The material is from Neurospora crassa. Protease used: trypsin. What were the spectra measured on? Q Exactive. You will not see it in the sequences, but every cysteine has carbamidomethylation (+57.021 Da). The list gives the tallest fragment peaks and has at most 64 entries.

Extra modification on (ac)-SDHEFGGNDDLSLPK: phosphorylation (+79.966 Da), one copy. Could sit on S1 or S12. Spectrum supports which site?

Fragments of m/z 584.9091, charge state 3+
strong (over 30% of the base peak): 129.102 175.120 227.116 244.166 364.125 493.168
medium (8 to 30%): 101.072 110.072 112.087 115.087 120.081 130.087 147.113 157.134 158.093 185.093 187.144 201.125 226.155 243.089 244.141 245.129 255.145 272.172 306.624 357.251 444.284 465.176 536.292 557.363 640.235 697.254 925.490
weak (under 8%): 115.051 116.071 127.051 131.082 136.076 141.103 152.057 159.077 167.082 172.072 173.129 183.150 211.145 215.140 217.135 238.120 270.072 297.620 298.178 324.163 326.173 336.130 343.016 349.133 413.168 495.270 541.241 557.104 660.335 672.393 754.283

It is S1, and not S12, that fits y4 at 444.284, y5 at 557.363 and y6 at 672.393. The modification resides on S1; written in full, (ac)-S(ph)DHEFGGNDDLSLPK.

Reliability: firm, 99%
Ions assigned: imm H at 110.07; int. GG at 115.05; imm F at 120.08; y1-H2O at 129.10; y1-NH3 at 130.09; y1 at 147.11; int. GN at 172.07; int. LS-CO at 173.13; int. LP-CO at 183.15; int. LS at 201.13; int. LP at 211.15; y2-H2O at 226.16; y2 at 244.17; int. SLP at 298.18; b6-H3PO4^2+ at 349.13; y3 at 357.25; b3-H3PO4 at 364.13; y4 at 444.28; b4-H3PO4 at 493.17; y5 at 557.36; b5-H3PO4 at 640.24; y6 at 672.39; b6-H3PO4 at 697.25; b7-H3PO4 at 754.28